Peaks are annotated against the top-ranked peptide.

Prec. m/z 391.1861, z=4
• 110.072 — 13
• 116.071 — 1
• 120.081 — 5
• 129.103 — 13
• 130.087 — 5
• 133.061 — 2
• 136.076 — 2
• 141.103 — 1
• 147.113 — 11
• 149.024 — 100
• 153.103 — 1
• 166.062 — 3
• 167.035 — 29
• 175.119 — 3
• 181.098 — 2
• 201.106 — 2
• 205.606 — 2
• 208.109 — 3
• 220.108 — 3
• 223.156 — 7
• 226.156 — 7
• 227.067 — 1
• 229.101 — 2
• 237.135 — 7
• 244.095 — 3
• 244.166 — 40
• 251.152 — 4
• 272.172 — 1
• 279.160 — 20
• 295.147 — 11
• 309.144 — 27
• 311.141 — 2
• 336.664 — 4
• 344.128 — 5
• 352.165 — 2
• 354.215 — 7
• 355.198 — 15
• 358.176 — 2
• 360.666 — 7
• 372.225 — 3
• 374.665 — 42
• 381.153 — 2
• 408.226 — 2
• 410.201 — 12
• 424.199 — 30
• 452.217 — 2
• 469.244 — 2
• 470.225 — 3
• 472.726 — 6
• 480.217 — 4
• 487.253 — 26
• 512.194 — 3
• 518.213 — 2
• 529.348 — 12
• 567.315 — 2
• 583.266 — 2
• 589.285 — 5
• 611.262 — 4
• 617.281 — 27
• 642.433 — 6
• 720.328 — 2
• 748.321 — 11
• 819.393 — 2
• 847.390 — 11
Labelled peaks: 147.113 y1+, 244.166 y2+, 372.225 y3+, 487.253 y4+, 358.176 y6++, 237.135 b2+, 352.165 b3+, 480.217 b5+, 617.281 b6+, 309.144 b6++, 748.321 b7+, 374.665 b7++, 847.390 b8+, 424.199 b8++, 472.726 b9++, 129.103 y1-H2O+, 130.087 y1-NH3+, 226.156 y2-H2O+, 354.215 y3-H2O+, 355.198 y3-NH3+, 469.244 y4-H2O+, 470.225 y4-NH3+, 589.285 a6+, 720.328 a7+, 819.393 a8+, 201.106 internal-PM-CO, 229.101 internal-PM, 244.095 internal-DQ, 344.128 internal-PMD, 381.153 internal-HDAG, 110.072 imm. H
Peptide matches:
#1 VHDAGHMVPMDQPK (prob. 99%)
Mods: none
Elemental formula: C66H104N20O20S2
Matched intensity: 56%
Cleavages seen: 11 of 13
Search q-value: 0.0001
Precursor neutral mass: 1560.715 Da
Stretches of unproven order: V1-H2, A4-G5

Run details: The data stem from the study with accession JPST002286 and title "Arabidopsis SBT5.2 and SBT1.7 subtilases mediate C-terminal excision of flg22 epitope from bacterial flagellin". The study sought Arabidopsis apoplastic proteases that cleave bacterial flagellin at the C-terminus of the flg22 epitope. Proteins secreted into submerged culture medium were separated by native two-dimensional electrophoresis, active gel pieces were found with a fluorescence-quenching substrate and identified by in-gel digestion proteomics. Flagellin digests made with medium from wild-type and subtilase mutant plants were compared, and the leaf apoplast proteome was compared with the submerged culture medium proteome. Apoplastic fluid or o-chlorophenol-extracted culture medium proteins (or gel pieces) reduced with TCEP, alkylated, Lys-C/trypsin digested, C18 desalted; flagellin digests extracted without trypsin. Nano-LC C18, Q Exactive DDA, HCD top10. Conditions of this sample: organism: Arabidopsis thaliana; strain: Columbia; material: submerged culture medium; genotype: wild type; medium: B5 liquid medium with 1% sucrose; extract: Lys-C/trypsin digest. Proteolysis was carried out with trypsin. Spectra were recorded on Q Exactive using HCD fragmentation.